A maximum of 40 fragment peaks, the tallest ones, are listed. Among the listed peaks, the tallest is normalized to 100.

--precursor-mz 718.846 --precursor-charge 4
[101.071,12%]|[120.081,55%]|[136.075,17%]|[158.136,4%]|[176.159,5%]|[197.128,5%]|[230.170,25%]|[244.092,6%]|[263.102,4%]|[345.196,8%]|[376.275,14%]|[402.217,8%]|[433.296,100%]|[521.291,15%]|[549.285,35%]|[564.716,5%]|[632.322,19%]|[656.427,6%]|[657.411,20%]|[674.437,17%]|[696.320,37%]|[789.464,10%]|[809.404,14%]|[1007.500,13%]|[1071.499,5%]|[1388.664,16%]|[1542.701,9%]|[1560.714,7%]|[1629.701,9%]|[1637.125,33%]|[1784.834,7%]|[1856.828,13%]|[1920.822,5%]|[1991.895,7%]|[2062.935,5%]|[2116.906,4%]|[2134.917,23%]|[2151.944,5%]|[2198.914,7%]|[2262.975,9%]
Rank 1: (tmt)-DGFM(ox)LFDQIGDGNINYDQIGK(tmt) + a potassium ion in place of a proton (+37.956 Da) (site open) (90%)
Protein's organism: Nematostella vectensis
Peak assignments:
- immonium Q, 101.071
- immonium F, 120.081
- immonium Y, 136.075
- whole tag, 230.170
- int(DQ), 244.092
- int(FD), 263.102
- b1, 345.196
- y1, 376.275
- b2, 402.217
- y2, 433.296
- a3, 521.291
- b3, 549.285
- b4-CH4SO, 632.322
- y4-H2O, 656.427
- y4-NH3, 657.411
- y4, 674.437
- b4, 696.320
- y5, 789.464
- b5, 809.404
- b7-CH4SO, 1007.500
- b7, 1071.499
- y12-H2O, 1542.701
- y12, 1560.714
- b13-CH4SO, 1629.701
- y14-NH3, 1784.834
- b15-CH4SO, 1856.828
- b15, 1920.822
- b17-CH4SO, 2134.917
- b17, 2198.914
- b18-CH4SO, 2262.975

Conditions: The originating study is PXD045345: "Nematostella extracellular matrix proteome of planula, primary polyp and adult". Species: Nematostella vectensis. Experimental condition: material: decellularized mesoglea (extracellular matrix). Digestion protease: trypsin. Mass spectrometer used: Q Exactive.